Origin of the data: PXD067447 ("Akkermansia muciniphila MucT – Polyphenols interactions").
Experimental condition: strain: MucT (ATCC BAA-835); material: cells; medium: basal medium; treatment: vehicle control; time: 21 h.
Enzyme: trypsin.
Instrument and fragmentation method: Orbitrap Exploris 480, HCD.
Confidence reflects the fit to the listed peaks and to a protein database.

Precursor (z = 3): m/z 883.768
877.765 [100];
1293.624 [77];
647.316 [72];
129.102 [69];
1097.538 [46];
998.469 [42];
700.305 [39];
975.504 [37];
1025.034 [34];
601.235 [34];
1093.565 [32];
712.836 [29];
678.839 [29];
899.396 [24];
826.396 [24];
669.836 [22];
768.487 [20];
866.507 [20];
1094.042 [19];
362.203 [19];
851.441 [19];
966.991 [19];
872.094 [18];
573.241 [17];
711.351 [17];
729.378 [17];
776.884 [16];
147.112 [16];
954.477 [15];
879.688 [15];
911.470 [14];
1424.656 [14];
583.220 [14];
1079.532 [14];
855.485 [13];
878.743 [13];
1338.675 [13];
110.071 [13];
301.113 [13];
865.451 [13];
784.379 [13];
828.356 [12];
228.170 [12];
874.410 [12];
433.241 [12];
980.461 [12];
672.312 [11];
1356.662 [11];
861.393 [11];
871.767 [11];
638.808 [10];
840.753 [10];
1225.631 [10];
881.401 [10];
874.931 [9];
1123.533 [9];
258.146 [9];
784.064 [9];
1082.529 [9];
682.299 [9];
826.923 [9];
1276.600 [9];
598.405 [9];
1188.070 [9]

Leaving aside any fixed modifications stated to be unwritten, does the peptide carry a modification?
Nope.

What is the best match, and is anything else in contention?
EGNYHVQAVVKMPNQKDMFASQK
Confidence in the match: 0.99

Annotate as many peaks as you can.
110.071  immonium H
129.102  y1-H2O
147.112  y1
228.170  internal-VK
258.146  y2-NH3
301.113  b3
362.203  y3
433.241  y4
573.241  a5
583.220  b5-H2O
601.235  b5
638.808  y11-NH3^2+
647.316  y11^2+
669.836  b12-H2O^2+
672.312  a6
678.839  b12^2+
682.299  b6-H2O
700.305  b6
711.351  y6
712.836  y12^2+
776.884  y13^2+
828.356  b7
840.753  y22^3+
877.765  precursor-H2O^3+
899.396  b8
911.470  y16^2+
954.477  y8
966.991  y17-NH3^2+
975.504  y17^2+
980.461  b9-H2O
998.469  b9
1025.034  y18^2+
1079.532  b10-H2O
1082.529  y9
1093.565  y19^2+
1097.538  b10
1188.070  b21^2+
1225.631  b11
1276.600  y11-NH3
1293.624  y11
1356.662  b12
1424.656  y12